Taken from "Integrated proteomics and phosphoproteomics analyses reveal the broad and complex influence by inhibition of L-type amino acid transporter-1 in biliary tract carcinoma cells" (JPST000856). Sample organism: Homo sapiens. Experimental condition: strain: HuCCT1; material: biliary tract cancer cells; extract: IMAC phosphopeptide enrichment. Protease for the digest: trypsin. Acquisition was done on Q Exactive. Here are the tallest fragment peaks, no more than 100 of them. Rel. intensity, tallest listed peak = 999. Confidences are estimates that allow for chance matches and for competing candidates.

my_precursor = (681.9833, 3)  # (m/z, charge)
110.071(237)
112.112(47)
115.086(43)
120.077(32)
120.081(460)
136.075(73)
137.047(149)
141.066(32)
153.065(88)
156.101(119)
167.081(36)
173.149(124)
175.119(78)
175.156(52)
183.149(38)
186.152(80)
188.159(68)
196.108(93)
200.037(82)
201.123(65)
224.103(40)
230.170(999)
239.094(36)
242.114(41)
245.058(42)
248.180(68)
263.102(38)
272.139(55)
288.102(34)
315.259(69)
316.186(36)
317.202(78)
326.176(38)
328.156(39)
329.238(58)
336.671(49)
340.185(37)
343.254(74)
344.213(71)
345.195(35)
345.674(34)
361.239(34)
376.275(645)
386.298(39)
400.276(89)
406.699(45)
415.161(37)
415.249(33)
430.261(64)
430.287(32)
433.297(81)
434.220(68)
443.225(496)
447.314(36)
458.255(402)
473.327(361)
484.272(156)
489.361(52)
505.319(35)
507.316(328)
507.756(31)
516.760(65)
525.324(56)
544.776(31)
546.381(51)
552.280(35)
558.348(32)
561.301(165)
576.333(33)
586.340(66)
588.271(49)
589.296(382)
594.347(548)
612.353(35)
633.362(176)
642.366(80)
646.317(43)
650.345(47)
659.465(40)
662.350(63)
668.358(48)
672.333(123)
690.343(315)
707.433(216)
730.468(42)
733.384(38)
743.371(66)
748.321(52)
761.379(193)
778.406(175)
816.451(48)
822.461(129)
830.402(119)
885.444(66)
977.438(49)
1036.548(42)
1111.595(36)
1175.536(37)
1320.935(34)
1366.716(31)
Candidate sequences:
1. [TMT6plex]-NNMTAS[Phospho]M[Oxidation]FDLSMK[TMT6plex] | almost certain, 99%
PTMs: a TMT 6/10/11-plex tag on the N-terminus, phosphorylation on S6, oxidation on M7 and a TMT 6/10/11-plex tag on K13; Chemical formula: C77[13C]8H141N18[15N]2O29PS3; Calculated mass: 2042.9282 Da; Matched intensity: 50%
Peak identities: 376.28 y1+; 507.32 y2+; 594.35 y3+; 707.43 y4+; 822.46 y5+; 344.21 b1+; 458.26 b2+; 589.30 b3+; 690.34 b4+; 761.38 b5+; 576.33 y3-H2O+; 672.33 b4-H2O+; 743.37 b5-H2O+; 830.40 b6-H3PO4+; 977.44 b7-H3PO4+; 430.26 a2+; 561.30 a3+; 662.35 a4+; 733.38 a5+; 120.08 Imm-F; 230.17 intact tag